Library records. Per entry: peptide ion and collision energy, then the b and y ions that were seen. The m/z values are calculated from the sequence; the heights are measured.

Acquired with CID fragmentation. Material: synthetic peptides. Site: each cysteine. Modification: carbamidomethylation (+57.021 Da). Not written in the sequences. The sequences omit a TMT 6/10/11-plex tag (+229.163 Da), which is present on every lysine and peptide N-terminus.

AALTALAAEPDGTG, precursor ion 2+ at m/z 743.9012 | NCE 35
301.207 (1) b1
372.244 (2) b2
446.188 (50) y5
485.328 (2) b3
575.231 (25) y6
586.376 (1) b4
646.268 (11) y7
657.413 (5) b5
717.305 (12) y8
770.497 (15) b6
830.389 (2) y9
841.534 (19) b7
912.572 (45) b8
1041.614 (100) b9

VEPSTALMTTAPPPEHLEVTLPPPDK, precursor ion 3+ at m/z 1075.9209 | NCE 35
376.276 (18) y1
458.281 (4) b2
491.303 (1) y2
548.334 (1) y8^2
588.355 (11) y3
612.855 (2) y9^2
685.408 (11) y4
737.927 (1) y11^2
782.461 (100) y5
802.448 (3) y12^2
814.451 (4) b6
895.545 (5) y6
899.501 (8) y14^2
927.535 (5) b7
944.987 (8) b16^2
948.027 (38) y15^2
983.546 (3) y16^2
996.593 (9) y7
1001.529 (11) b17^2
1034.070 (2) y17^2
1058.575 (6) b8
1066.051 (3) b18^2
1095.661 (7) y8
1115.585 (31) b19^2
1159.623 (3) b9
1166.109 (18) b20^2
1222.651 (46) b21^2
1224.704 (3) y9
1260.671 (5) b10
1271.177 (3) b22^2
1331.708 (26) b11
1337.788 (2) y10
1384.741 (3) y24^2
1425.744 (5) b25^2
1428.761 (1) b12
1603.889 (3) y12
1797.995 (2) y14
1895.048 (2) y15

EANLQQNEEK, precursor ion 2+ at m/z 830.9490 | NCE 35
359.213 (44) b1
376.276 (78) y1
430.250 (46) b2
502.764 (1) y6^2
505.318 (67) y2
544.293 (100) b3
559.306 (5) y7^2
616.328 (17) y8^2
634.361 (38) y3
651.846 (10) y9^2
657.377 (72) b4
748.404 (64) y4
785.435 (95) b5
876.462 (46) y5
913.494 (42) b6
1004.521 (75) y6
1027.537 (42) b7
1117.605 (65) y7
1156.580 (60) b8
1231.648 (64) y8
1285.622 (83) b9
1302.685 (68) y9

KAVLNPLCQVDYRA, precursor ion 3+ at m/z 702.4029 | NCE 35
294.218 (3) b1^2
329.736 (6) b2^2
379.270 (13) b3^2
409.219 (48) y3
435.812 (10) b4^2
492.834 (30) b5^2
524.246 (4) y4
541.360 (13) b6^2
561.274 (4) y9^2
587.428 (4) b1
597.902 (22) b7^2
618.296 (3) y10^2
623.315 (5) y5
658.465 (9) b2
674.838 (69) y11^2
677.918 (8) b8^2
741.947 (10) b9^2
751.373 (4) y6
757.534 (5) b3
791.481 (6) b10^2
848.995 (100) b11^2
870.618 (7) b4
911.404 (14) y7
930.526 (2) b12^2
984.661 (16) b5
1024.488 (3) y8
1121.541 (11) y9
1194.797 (3) b7
1235.584 (3) y10
1348.668 (2) y11

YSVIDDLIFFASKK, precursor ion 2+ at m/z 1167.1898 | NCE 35
376.276 (19) y1
393.234 (9) b1
480.266 (12) b2
579.334 (16) b3
649.915 (2) y7^2
692.418 (16) b4
706.458 (20) y8^2
733.534 (15) y2
763.971 (21) y9^2
807.445 (63) b5
820.566 (33) y3
821.484 (7) y10^2
878.026 (4) y11^2
891.603 (41) y4
922.472 (100) b6
927.561 (2) y12^2
971.077 (13) y13^2
979.556 (32) b13^2
1035.556 (40) b7
1038.671 (68) y5
1148.640 (57) b8
1185.740 (63) y6
1295.708 (34) b9
1298.824 (30) y7
1411.908 (61) y8
1442.777 (22) b10
1513.814 (19) b11
1526.935 (77) y9
1600.846 (6) b12
1641.962 (22) y10
1755.046 (19) y11
1854.114 (7) y12
1941.146 (11) y13
1958.104 (8) b13

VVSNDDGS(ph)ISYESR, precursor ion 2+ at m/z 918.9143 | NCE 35
262.151 (5) y2
329.239 (13) b1
391.194 (8) y3
428.307 (12) b2
461.189 (4) y7^2
489.700 (10) y8^2
515.339 (6) b3
547.214 (5) y9^2
554.257 (13) y4
604.727 (10) y10^2
629.382 (16) b4
641.289 (40) y5
705.264 (6) y12^2
744.409 (60) b5
754.373 (35) y6
859.436 (100) b6
978.393 (24) y8
1083.456 (4) b8
1093.420 (18) y9
1196.540 (6) b9
1208.447 (6) y10
1283.572 (4) b10
1322.490 (5) y11
1409.522 (7) y12
1446.635 (4) b11
1508.590 (5) y13
1575.678 (11) b12
1662.710 (6) b13